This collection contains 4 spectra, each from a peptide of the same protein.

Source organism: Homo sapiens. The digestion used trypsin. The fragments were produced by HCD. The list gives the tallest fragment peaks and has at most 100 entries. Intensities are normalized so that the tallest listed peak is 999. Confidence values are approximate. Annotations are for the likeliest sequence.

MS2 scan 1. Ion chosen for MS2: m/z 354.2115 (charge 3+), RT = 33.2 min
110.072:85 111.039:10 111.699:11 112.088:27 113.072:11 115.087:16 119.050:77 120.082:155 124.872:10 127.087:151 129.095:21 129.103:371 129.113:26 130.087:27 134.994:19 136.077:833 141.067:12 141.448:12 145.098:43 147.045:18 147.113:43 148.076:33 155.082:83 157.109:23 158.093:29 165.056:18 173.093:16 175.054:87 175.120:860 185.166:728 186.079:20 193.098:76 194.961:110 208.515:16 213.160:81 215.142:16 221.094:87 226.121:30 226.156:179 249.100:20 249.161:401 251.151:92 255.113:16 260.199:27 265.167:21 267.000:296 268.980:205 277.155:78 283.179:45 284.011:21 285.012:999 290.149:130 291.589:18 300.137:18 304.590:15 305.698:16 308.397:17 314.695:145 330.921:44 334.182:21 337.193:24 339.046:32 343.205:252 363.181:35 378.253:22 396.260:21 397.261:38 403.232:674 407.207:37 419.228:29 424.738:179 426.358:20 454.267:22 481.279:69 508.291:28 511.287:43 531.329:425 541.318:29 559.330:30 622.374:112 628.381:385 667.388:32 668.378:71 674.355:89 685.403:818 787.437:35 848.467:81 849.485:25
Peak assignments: y1 = 175.12, y2 = 290.15, y3 = 403.23, y4 = 531.33, y5 = 628.38, y5++ = 314.70, y6 = 685.40, y6++ = 343.21, y7 = 848.47, y7++ = 424.74, y8++ = 481.28, b2 = 213.16, y1-H2O = 157.11, y1-NH3 = 158.09, y6-H2O = 667.39, y6-NH3 = 668.38, a2 = 185.17, int(GP-CO) = 127.09, int(GP) = 155.08, int(YG-CO) = 193.10, int(YG) = 221.09, int(PK) = 226.16, int(LY-CO) = 249.16, int(LY) = 277.16, int(GPK) = 283.18, int(GPKI) = 396.26, int(PKID) = 454.27, immonium R-NH3 = 112.09, immonium R = 129.11, immonium Y = 136.08
Suggested sequence: VLYGPKIDR
Assignment confidence: 99%
Could also be: none found

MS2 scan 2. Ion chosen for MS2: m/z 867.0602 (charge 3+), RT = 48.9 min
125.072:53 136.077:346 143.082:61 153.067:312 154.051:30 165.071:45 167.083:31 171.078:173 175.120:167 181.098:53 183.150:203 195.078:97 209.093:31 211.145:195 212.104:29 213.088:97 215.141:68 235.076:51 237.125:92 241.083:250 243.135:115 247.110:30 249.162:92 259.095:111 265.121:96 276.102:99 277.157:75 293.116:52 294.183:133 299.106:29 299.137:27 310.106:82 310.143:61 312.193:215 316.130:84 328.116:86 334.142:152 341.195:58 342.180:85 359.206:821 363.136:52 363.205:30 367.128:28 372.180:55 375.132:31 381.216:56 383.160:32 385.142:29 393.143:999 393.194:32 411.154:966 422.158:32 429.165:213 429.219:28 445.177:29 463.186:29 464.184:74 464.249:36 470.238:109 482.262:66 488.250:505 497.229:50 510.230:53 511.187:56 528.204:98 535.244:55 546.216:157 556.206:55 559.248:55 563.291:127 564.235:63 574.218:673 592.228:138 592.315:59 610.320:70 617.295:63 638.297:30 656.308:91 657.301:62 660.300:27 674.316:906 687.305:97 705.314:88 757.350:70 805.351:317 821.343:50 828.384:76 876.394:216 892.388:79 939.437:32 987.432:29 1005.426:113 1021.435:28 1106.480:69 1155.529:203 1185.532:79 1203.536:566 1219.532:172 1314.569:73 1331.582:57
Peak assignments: y1 = 175.12, y3 = 359.21, y4 = 488.25, y5 = 617.30, y6 = 674.32, y7 = 805.35, y8 = 876.39, y9 = 1005.43, y10 = 1106.48, y11 = 1203.54, y12 = 1331.58, b2 = 259.10, y3-H2O = 341.20, y3-NH3 = 342.18, y4-H2O = 470.24, y6-H2O = 656.31, y9-H2O = 987.43, y11-H2O = 1185.53, y12-NH3 = 1314.57, y12-H2O++ = 657.30, b2-H2O = 241.08, b3-H2O = 328.12, b4-H2O = 429.17, b5-H2O = 592.23, b6-H2O = 705.31, int(LP-CO) = 183.15, int(LP) = 211.15, int(LT) = 215.14, int(SM(+15.99)) = 235.08, int(TY-CO) = 237.13, int(TY-H2O) = 247.11, int(YL-CO) = 249.16, int(TY) = 265.12, int(M(+15.99)Q) = 276.10, int(YL) = 277.16, int(PLT-H2O) = 294.18, int(PLT) = 312.19, int(SM(+15.99)Q) = 363.14, int(TSM(+15.99)Q) = 464.18, immonium Y = 136.08
Suggested sequence: EESTYLPLTSM(+15.99)QPTEAMGEEPSR
Assignment confidence: 99%
Could also be: none found

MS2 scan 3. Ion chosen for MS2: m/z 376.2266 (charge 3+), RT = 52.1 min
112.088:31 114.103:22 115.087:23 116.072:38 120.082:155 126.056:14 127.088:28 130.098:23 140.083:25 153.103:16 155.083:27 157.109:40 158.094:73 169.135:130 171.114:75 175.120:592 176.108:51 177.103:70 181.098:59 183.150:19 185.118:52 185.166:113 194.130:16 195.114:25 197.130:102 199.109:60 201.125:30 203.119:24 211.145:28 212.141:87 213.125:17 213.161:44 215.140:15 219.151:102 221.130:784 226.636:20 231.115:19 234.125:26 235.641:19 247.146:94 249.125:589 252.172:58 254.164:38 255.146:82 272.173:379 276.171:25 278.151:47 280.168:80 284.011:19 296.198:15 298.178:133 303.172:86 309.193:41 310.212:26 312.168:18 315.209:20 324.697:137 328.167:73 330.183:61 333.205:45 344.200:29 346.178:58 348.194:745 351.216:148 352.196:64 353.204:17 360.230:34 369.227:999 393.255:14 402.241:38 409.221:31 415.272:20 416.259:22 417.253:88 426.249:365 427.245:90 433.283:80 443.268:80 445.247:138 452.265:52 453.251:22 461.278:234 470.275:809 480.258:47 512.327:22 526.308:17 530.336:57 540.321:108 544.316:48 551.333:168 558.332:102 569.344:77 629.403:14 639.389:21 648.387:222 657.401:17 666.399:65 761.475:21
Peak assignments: y1 = 175.12, y2 = 272.17, y3 = 369.23, y3++ = 185.12, y4 = 470.28, y4++ = 235.64, y5 = 569.34, y6 = 666.40, b2 = 249.13, b3 = 348.19, b4 = 461.28, b5 = 558.33, b6 = 657.40, y1-H2O = 157.11, y1-NH3 = 158.09, y2-H2O = 254.16, y2-NH3 = 255.15, y3-H2O = 351.22, y3-NH3 = 352.20, y4-H2O = 452.27, y4-NH3 = 453.25, y4-H2O++ = 226.64, y5-H2O = 551.33, y5-H2O++ = 276.17, y6-H2O = 648.39, y6-H2O++ = 324.70, y7-H2O = 761.48, b2-H2O = 231.12, b3-H2O = 330.18, b4-H2O = 443.27, b5-H2O = 540.32, b6-H2O = 639.39, a2 = 221.13, a4 = 433.28, a5 = 530.34, a6 = 629.40, int(PV-CO) = 169.14, int(TP-CO) = 171.11, int(TP-H2O) = 181.10, int(LP-CO) = 183.15, int(VL-CO) = 185.17, int(PP) = 195.11, int(PV) = 197.13, int(TP) = 199.11, int(VT) = 201.13, int(LP) = 211.15, int(VL) = 213.16, int(FV-CO) = 219.15, int(FV) = 247.15, int(PVT-H2O) = 280.17, int(PVT) = 298.18, int(VLP) = 310.21, int(FVL) = 360.23, immonium R-NH3 = 112.09, immonium F = 120.08
Suggested sequence: TFVLPVTPPR
Assignment confidence: 99%
Could also be: none found

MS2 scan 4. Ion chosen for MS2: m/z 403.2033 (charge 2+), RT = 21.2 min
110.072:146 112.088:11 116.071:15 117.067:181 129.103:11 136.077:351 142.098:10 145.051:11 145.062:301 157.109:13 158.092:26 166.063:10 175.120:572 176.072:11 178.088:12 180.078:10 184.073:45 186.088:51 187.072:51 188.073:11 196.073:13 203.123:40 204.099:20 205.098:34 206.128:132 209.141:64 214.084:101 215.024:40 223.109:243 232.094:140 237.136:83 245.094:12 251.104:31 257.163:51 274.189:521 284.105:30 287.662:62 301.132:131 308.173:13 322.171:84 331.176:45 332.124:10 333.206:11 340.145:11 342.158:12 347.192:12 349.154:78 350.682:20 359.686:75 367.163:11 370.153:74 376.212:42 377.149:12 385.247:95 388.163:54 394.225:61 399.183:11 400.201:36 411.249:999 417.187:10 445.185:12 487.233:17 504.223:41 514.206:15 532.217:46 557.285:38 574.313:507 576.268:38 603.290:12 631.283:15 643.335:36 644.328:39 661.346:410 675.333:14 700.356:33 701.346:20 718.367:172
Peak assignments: y1 = 175.12, y2 = 274.19, y3 = 411.25, y4 = 574.31, y4++ = 287.66, y5 = 661.35, y5++ = 331.18, y6 = 718.37, y6++ = 359.69, b2 = 145.06, b3 = 232.09, b5 = 532.22, b6 = 631.28, y1-H2O = 157.11, y1-NH3 = 158.09, y2-NH3 = 257.16, y3-NH3 = 394.23, y4-NH3 = 557.29, y5-H2O = 643.34, y5-H2O++ = 322.17, y6-H2O = 700.36, y6-NH3 = 701.35, y6-H2O++ = 350.68, b3-H2O = 214.08, b4-H2O = 377.15, b5-H2O = 514.21, a2 = 117.07, a3 = 204.10, a5 = 504.22, a6 = 603.29, int(HV-CO) = 209.14, int(SY-CO) = 223.11, int(HV) = 237.14, int(SY) = 251.10, int(YH) = 301.13, int(SYH-H2O) = 370.15, int(SYH) = 388.16, int(YHV) = 400.20, int(GSYH) = 445.19, int(SYHV) = 487.23, immonium H = 110.07, immonium R-NH3 = 112.09, immonium Y = 136.08
Suggested sequence: SGSYHVR
Assignment confidence: 99%
Could also be: none found

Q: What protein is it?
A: Intercellular adhesion molecule 3 (ICAM3, P32942).

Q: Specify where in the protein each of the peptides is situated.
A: TFVLPVTPPR (215-224), VLYGPKIDR (396-404), SGSYHVR (516-522), EESTYLPLTSMQPTEAMGEEPSR (523-545).

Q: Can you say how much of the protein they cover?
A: 9% of the sequence (49 out of 547 residues).